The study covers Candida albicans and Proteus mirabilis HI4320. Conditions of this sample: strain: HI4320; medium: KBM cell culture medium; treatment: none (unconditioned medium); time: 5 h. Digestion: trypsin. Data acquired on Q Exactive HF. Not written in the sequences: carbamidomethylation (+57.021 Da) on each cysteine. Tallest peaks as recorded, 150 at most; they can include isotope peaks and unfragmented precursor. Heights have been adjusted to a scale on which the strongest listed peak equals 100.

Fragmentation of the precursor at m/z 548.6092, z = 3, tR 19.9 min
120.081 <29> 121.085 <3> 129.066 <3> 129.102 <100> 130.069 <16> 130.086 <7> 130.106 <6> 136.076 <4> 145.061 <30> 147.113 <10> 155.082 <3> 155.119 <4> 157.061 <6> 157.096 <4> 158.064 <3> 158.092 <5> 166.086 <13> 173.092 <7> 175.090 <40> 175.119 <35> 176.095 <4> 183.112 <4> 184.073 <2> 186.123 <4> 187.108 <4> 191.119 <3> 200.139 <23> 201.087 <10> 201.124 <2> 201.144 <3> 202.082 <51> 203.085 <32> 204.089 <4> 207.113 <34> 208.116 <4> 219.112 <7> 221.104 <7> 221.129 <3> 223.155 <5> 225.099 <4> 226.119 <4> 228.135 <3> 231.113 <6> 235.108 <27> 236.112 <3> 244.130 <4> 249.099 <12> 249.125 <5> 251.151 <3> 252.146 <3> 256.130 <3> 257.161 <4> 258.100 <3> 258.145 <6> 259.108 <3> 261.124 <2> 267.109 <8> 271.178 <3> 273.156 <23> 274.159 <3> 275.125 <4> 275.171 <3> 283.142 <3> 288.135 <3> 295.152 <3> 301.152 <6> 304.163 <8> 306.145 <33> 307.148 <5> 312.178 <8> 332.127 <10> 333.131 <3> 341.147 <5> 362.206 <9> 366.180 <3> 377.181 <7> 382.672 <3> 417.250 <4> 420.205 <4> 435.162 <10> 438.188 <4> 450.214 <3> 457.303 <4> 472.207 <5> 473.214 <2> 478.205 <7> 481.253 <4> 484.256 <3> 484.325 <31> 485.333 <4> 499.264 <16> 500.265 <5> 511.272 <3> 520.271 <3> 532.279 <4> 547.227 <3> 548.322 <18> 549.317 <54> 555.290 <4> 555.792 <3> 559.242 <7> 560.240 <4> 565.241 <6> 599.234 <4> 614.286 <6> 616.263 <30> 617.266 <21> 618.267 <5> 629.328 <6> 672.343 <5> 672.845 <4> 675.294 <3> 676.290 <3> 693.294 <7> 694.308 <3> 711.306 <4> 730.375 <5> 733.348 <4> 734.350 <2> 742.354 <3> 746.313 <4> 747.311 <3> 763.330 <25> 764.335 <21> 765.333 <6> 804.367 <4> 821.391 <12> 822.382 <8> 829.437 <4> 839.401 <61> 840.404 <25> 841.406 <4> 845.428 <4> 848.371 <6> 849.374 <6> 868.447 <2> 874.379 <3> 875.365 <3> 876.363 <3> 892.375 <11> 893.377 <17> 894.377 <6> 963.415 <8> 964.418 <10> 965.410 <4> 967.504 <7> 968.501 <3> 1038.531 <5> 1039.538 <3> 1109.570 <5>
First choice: SGGVSFAAKPQDHSQK
Estimated probability: 99%
Modifications: none; Monoisotopic mass: 1642.8063 Da; Bond coverage: 13 of 15; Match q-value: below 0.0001
Interpreted peaks: immonium F = 120.081, immonium F isotope = 121.085, y_1-18 = 129.102, y_1-17 = 130.086, y_1-18 isotope = 130.106, b_2 = 145.061, y_1 = 147.113, y_3-17^2 = 173.092, b_3-18 = 184.073, b_3 = 202.082, internal-GVS-18 = 226.119, internal-GVS = 244.130, y_2-18 = 257.161, y_2-17 = 258.145, internal-AAK = 271.178, a_4 = 273.156, a_4 isotope = 274.159, y_2 = 275.171, b_4-18 = 283.142, internal-SFA-18 = 288.135, b_4 = 301.152, internal-SFA = 306.145, internal-SFA isotope = 307.148, internal-PQD = 341.147, y_3 = 362.206, internal-SFAA = 377.181, y_7^2 = 420.205, internal-PQDH = 478.205, y_4-18 = 481.253, y_8^2 = 484.256, y_4 = 499.264, y_4 isotope = 500.265, y_10^2 = 555.290, y_10^2 isotope = 555.792, internal-PQDHS = 565.241, y_5 = 614.286, y_12^2 = 672.343, y_12^2 isotope = 672.845, internal-PQDHSQ = 693.294, y_6 = 742.354, y_7-18 = 821.391, y_7-17 = 822.382, y_7 = 839.401, y_7 isotope = 840.404, y_7 2nd isotope = 841.406, y_8 = 967.504, y_8 isotope = 968.501, y_9 = 1038.531, y_9 isotope = 1039.538, y_10 = 1109.570
Likely co-fragmented peptide: MAEFGSCHR, charge 2, m/z 547.73; its peaks: y_1 = 175.119, b_2 = 203.085, y_2 = 312.178, b_3 = 332.127, y_3 = 472.207, y_4 = 559.242, y_5 = 616.263, y_6 = 763.330, y_7 = 892.375, y_8 = 963.415